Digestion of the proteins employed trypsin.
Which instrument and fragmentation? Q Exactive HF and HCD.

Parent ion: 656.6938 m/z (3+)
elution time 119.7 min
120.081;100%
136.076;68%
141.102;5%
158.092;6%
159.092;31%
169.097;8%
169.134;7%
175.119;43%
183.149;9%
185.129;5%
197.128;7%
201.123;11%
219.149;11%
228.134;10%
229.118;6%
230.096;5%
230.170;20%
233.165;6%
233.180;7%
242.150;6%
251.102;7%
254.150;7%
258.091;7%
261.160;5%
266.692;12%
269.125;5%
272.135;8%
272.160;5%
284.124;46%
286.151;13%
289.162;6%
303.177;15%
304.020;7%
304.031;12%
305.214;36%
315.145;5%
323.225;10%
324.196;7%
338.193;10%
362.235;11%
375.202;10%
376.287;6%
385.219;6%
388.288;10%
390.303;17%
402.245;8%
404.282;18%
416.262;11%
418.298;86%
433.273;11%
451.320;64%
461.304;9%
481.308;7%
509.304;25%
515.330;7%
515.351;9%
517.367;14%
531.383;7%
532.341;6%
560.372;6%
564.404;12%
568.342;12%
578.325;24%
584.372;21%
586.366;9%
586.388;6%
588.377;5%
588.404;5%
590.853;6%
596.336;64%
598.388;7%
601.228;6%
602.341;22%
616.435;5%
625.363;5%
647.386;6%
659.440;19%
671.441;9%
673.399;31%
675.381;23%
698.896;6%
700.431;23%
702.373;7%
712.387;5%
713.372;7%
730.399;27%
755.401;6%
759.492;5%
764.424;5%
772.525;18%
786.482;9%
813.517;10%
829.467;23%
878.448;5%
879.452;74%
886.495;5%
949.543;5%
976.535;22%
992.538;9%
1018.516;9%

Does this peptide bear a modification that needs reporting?
Yes, report a TMTpro tag on the N-terminus.

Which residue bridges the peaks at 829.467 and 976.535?
Gap 147.068: phenylalanine (F), residue mass 147.068.

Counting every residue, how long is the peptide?
14 residues in total.

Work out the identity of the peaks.
175.119 y1 +R
303.177 y2 +Q
416.262 y3 +L
602.341 y4 +W
730.399 y5 +Q
829.467 y6 +V
976.535 y7 +F
362.235 b1 +(+304.21)-G
509.304 b2 +F
596.336 b3 +S
764.424 b5 +PA
879.452 b6 +D
992.538 b7 +I
158.092 y1-NH3
286.151 y2-NH3
713.372 y5-NH3
578.325 b3-H2O
675.381 b4-H2O
481.308 a2
568.342 a3
284.124 internal PAD
375.202 internal FVQ
120.081 imm. F
159.092 imm. W
305.214 intact tag

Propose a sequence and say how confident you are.
(+304.21)-GFSPADIFVQWLQR - 99%

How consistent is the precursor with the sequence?
Compared with the calculated m/z (656.6936), the error amounts to +0.3 ppm.